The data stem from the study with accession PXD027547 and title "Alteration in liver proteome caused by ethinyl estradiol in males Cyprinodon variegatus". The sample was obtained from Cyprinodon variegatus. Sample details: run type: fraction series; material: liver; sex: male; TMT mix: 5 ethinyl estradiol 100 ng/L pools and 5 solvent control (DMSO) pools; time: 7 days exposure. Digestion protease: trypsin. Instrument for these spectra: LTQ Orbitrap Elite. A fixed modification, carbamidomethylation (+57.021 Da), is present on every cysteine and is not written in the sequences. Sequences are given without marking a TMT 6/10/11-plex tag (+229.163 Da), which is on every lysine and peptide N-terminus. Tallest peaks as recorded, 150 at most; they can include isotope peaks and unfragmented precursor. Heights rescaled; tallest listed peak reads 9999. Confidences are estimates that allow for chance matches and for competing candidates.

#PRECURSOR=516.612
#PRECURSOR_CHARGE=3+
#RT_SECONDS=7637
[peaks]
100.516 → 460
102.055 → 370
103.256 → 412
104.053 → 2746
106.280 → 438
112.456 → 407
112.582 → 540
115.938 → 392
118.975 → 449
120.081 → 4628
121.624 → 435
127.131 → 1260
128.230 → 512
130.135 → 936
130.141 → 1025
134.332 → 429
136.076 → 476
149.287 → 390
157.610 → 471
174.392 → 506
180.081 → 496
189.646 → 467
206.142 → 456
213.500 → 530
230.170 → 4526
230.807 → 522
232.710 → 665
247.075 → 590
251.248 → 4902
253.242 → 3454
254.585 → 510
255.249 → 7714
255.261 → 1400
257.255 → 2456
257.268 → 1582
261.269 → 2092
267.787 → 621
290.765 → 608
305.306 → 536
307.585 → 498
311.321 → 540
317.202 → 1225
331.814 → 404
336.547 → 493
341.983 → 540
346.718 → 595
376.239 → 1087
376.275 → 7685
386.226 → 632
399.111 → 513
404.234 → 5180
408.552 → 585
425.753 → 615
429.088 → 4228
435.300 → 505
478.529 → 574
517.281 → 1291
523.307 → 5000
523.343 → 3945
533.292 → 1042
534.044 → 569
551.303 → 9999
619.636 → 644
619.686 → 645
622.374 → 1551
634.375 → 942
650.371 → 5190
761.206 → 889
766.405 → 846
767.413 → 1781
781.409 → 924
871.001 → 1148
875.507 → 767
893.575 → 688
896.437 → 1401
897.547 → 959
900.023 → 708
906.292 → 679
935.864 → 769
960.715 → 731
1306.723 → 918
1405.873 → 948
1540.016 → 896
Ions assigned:
- b3, 551.30
- y1, 376.28
- b4, 650.37
- b2, 404.23
- a3, 523.31
- imm(F), 120.08
- intact tag, 230.17
- y2, 523.34
- imm(M), 104.05
- y4, 767.41
- a4, 622.37
- b6, 896.44
- tag reporter, 127.13
- b1, 317.20
- a2, 376.24
- b3-18, 533.29
- tag reporter, 130.14
- y3-18, 634.38
- tag reporter, 130.14
- b5, 781.41
- b2-18, 386.23
- internal MD, 247.08
- imm(E), 102.06
Proposed peptides: {"SSFVMDEFK": 0.99}
Modified residues: only the fixed ones | Formula: C65[13C]8H112N12[15N]2O20S | Calculated mass: 1546.8107 Da | Explained intensity: 52% | Bond coverage: 8 of 8 | From protein: Eukaryotic translation elongation factor 1 gamma (A0A3Q2GQB4) | Order taken from the database: none